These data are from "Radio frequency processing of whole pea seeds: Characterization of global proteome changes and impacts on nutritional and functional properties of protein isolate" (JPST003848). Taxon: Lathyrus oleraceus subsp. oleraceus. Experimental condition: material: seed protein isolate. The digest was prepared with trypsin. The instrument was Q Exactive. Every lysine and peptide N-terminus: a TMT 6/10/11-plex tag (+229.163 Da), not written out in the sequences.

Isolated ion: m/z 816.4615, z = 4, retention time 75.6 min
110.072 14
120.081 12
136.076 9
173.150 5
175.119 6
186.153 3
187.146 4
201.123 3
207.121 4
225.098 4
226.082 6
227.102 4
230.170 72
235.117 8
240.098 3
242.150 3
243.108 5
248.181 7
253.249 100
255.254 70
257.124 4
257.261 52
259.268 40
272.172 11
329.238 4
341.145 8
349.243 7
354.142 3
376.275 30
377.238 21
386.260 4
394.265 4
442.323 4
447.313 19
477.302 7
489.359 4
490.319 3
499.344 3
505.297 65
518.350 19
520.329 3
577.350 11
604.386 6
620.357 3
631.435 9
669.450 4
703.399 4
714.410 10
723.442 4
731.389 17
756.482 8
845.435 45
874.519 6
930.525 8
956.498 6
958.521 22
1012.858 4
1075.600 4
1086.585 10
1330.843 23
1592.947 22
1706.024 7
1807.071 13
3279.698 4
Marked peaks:
y(1) +K	376.275
y(2) +A	447.313
y(3) +A	518.350
y(4) +L	631.435
y(6) +NE	874.519
y(8) +KV	1330.843
y(9)^2+ +D	723.442
y(10) +F	1592.947
y(11) +I	1706.024
y(12) +T	1807.071
b(1) +F	377.238
b(2) +Q	505.297
b(4) +PE	731.389
b(5) +N	845.435
b(6) +L	958.521
b(7) +Q	1086.585
a(1)	349.243
a(2)	477.302
a(4)	703.399
a(6)	930.525
PEN internal	341.145
FDK internal	620.357
imm. F	120.081
tag ion	230.170
Proposed peptides:
  FQPENLQQNQTIFDKVNELAAK, 99%
Cleavages seen: 16 of 21 | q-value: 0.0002